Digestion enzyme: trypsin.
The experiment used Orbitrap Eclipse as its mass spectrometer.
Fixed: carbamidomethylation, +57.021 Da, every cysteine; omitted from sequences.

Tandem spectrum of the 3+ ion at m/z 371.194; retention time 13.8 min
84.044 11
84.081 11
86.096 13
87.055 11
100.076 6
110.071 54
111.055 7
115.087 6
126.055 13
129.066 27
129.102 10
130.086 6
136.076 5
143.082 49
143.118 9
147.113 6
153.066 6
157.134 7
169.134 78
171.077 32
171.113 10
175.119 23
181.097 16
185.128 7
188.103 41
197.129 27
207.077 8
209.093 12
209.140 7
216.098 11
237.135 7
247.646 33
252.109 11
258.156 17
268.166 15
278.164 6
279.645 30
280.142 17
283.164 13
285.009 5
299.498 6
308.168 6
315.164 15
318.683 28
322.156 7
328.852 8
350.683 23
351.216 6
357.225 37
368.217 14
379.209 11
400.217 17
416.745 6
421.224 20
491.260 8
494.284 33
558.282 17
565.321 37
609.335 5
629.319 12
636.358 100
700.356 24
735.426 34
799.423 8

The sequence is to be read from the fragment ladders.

Charge 3+ and m/z 371.194 put the neutral mass of the precursor at 1110.560 Da.

y series read C-terminus first; origin at water plus a proton (19.018):
y1 175.119: +156.101 = R
y2 322.156: +147.037 = M(+15.99)
y3 421.224: +99.068 = V
y4 558.282: +137.058 = H
y5 629.319: +71.037 = A
y6 700.356: +71.037 = A
y7 799.423: +99.067 = V
Between the last y ion and the whole peptide (MH+): 312.14 = a gap of unknown composition

Combined: [gap 312.14]VAAHVM[Oxidation]R. These steps give only the mass of each gap.

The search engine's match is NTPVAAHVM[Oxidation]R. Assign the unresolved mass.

312.14 = NTP (calculated 312.143)
The peptide's calculated mass is 1110.560 Da.

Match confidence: very high
Peak identities:
m/z 87.055: a1
m/z 110.071: imm. H
m/z 153.066: y2-NH3 2+
m/z 175.119: y1
m/z 188.103: a2
m/z 216.098: b2
m/z 247.646: y4-CH4SO 2+
m/z 258.156: y2-CH4SO
m/z 268.166: internal PVA
m/z 279.645: y4 2+
m/z 280.142: internal AAH
m/z 283.164: y5-CH4SO 2+
m/z 299.498: y8 3+
m/z 315.164: y5 2+
m/z 318.683: y6-CH4SO 2+
m/z 322.156: y2
m/z 350.683: y6 2+
m/z 357.225: y3-CH4SO
m/z 368.217: y7-CH4SO 2+
m/z 379.209: internal VAAH
m/z 400.217: y7 2+
m/z 421.224: y3
m/z 494.284: y4-CH4SO
m/z 558.282: y4
m/z 565.321: y5-CH4SO
m/z 629.319: y5
m/z 636.358: y6-CH4SO
m/z 700.356: y6
m/z 735.426: y7-CH4SO
m/z 799.423: y7